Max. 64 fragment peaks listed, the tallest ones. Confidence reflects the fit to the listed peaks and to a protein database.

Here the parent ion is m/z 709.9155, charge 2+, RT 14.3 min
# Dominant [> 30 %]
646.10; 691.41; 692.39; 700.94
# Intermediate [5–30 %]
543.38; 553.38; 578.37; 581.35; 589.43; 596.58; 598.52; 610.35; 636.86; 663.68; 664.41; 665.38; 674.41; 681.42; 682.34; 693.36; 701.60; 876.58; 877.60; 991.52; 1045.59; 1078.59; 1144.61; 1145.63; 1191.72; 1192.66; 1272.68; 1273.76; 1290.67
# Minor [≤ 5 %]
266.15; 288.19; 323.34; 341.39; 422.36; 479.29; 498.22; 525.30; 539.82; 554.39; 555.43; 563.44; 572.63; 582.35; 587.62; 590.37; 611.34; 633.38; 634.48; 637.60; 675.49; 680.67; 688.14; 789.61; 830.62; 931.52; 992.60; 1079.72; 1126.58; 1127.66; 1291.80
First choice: KVLSDSSLTNVKK (very strong)
Mods: none; Monoisotopic mass: 1417.8140 Da; Precursor error: +1.7 ppm; Matched intensity: 41%; Cleavages seen: 11 of 12; Observed mass: 1417.816 Da
Interpreted peaks: y12^2 = 646.10, precursor-18^2 = 700.94, b11 = 1144.61, y8 = 876.58, y10 = 1078.59, y11 = 1191.72, y11^2 = 596.58, b5 = 543.38, b12 = 1272.68, y11 iso1 = 1192.66, b11 iso1 = 1145.63, y9 = 991.52, b10 = 1045.59, y8 iso1 = 877.60, y12 = 1290.67, y5 = 589.43, y10 iso1 = 1079.72, b3-18 = 323.34, b11-18 = 1126.58, y7 = 789.61, y12 iso1 = 1291.80, b8 = 830.62, y10^2 = 539.82, y9 iso1 = 992.60, b9 = 931.52, b5-18 = 525.30, b3 = 341.39, y5 iso1 = 590.37

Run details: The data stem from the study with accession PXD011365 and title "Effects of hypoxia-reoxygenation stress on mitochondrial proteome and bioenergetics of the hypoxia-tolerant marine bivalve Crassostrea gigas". The sample was obtained from Magallana gigas. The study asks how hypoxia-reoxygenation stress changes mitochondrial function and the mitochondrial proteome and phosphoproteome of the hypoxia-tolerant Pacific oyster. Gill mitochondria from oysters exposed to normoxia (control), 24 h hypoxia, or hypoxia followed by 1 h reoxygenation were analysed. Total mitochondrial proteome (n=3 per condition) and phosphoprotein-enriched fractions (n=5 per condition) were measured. The sample: material: gill mitochondria. Proteolysis: trypsin. Precursors were fragmented using CID. Fragments were measured at unit resolution, so match them within 0.5 m/z.